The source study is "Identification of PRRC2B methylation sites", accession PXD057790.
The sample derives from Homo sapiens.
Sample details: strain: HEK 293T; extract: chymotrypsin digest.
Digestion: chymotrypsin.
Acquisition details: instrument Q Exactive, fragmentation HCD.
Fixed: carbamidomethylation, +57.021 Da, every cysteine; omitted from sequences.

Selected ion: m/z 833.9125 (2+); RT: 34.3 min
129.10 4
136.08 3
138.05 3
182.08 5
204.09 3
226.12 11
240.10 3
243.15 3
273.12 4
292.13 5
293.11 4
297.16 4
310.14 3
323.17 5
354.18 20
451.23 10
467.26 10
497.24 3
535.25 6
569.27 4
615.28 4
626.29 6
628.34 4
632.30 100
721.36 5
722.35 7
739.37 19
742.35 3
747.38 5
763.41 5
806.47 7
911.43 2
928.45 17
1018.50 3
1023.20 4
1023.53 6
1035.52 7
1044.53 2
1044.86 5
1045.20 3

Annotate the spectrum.
y5 632.30
internal QPQ 354.18
b7 739.37
y8 928.45
internal QP 226.12
internal PQQL 467.26
internal QPPQ 451.23
b10 1035.52
b7-NH3 722.35
y4 535.25
b6 626.29
y1 182.08
internal QPP 323.17
b7-H2O 721.36
y2-H2O 292.13
y5-NH3 615.28
y2-NH3 293.11
internal PAQ 297.16
b3 273.12
y2 310.14
immonium Y 136.08
b10-NH3 1018.50

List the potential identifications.
  SGQPQQLPAQPPQQY (confidence 99%)

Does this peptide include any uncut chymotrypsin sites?
No, none.

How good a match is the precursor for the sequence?
By calculation the m/z is 833.9128, which means an error of -0.4 ppm.